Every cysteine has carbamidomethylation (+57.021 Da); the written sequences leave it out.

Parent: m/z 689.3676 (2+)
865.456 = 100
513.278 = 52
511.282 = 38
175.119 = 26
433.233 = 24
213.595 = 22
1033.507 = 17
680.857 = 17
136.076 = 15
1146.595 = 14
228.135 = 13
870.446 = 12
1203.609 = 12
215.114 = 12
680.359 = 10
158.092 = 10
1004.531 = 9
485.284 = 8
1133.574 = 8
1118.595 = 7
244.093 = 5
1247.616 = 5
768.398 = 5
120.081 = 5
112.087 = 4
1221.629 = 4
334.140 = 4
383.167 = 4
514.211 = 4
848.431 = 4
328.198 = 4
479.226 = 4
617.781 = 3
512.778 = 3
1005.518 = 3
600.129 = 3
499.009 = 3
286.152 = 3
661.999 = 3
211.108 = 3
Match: INERPPYYLGR
Certainty: 99%
Elemental formula: C63H96N18O17
Calculated monoisotopic mass: 1376.7201 Da
Mass error: +0.4 ppm
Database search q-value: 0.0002
Organism: Mus musculus
Order not fixed by the main ion series: I1-N2, P6-Y7
Ions assigned: imm(R-NH3) 112.087; imm(Y) 136.076; y1-NH3 158.092; y1 175.119; b2-NH3 211.108; y2-NH3 215.114; b2 228.135; int(NE) 244.093; int(ER) 286.152; y3-NH3 328.198; y7 2+ 433.233; a4 485.284; y8 2+ 511.282; b4 513.278; p-H2O 2+ 680.359; p-NH3 2+ 680.857; y6 768.398; y7-NH3 848.431; y7 865.456; b7 870.446; y8-NH3 1004.531; a8 1005.518; b8 1033.507; a9 1118.595; y9-NH3 1133.574; b9 1146.595; b10 1203.609; y10-NH3 1247.616

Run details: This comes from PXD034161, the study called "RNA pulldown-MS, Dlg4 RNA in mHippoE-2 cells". Species sampled: Mus musculus. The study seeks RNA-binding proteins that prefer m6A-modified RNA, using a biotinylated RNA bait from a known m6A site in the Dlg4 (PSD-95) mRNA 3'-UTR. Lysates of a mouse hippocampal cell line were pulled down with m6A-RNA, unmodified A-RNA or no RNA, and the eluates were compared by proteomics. Sample conditions: strain: mHippoE-2; material: hippocampal cell line lysate; extract: RNA pulldown, streptavidin-agarose, biotin elution. Proteins were proteolysed with trypsin. Which instrument? Q Exactive HF.